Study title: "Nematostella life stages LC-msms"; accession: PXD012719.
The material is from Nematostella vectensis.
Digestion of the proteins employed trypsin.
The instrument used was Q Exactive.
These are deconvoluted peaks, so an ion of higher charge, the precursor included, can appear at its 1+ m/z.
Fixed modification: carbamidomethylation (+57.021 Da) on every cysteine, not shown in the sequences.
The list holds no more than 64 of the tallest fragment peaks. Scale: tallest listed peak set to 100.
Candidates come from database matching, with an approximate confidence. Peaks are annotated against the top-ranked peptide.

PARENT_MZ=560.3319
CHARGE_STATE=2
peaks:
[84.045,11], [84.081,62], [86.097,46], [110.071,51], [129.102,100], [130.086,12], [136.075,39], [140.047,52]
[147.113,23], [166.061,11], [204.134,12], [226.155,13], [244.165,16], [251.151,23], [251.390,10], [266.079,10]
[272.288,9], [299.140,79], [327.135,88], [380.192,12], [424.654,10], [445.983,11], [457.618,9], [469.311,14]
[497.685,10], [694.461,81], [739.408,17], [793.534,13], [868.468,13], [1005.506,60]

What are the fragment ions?
129.10 [y1-H2O], 327.14 [b2], 694.46 [y6], 299.14 [a2], 84.08 [K-NH3 immonium], 136.08 [Y immonium], 147.11 [y1], 244.17 [y2], 469.31 [y4], 793.53 [y7], 226.16 [y2-H2O], 130.09 [y1-NH3]

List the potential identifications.
YYVPKPKPK [99%]

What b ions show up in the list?
b2.